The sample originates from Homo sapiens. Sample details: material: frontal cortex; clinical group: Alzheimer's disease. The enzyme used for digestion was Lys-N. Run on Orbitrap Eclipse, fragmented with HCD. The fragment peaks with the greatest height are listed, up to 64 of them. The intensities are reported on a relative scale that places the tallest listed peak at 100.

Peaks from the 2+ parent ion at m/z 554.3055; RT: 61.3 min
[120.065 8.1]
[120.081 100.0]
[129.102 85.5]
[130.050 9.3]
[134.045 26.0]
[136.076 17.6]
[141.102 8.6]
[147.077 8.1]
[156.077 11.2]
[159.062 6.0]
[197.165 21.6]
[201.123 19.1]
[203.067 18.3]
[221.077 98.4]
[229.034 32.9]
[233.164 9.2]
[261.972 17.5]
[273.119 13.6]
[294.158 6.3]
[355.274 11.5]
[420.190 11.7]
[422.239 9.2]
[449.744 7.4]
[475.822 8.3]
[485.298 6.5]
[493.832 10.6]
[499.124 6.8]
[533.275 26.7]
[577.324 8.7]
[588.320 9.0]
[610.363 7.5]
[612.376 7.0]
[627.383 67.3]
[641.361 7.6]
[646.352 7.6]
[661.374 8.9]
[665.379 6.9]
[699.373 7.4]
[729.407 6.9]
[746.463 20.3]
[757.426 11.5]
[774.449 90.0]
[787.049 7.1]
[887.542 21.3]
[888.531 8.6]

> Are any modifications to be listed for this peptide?
No, none.

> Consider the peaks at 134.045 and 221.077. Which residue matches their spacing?
Observed difference: 87.032. Matching residue: serine (S). Residue mass: 87.032.

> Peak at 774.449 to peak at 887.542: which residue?
Peak-to-peak difference 113.093; matches leucine or isoleucine (L/I), residue mass 113.084.

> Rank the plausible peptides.
KIISGQFLSD
Match probability: 99%

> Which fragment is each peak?
120.081 F immonium; 221.077 y2+; 774.449 b7+; 627.383 b6+; 134.045 y1+; 887.542 b8+; 201.123 int(IS); 203.067 y2-H2O+; 273.119 int(SGQ); 420.190 int(SGQF); 757.426 b7-NH3+; 355.274 b3+; 610.363 b6-NH3+

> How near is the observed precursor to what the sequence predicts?
The calculated value is m/z 554.3059, and the resulting error is -0.7 ppm.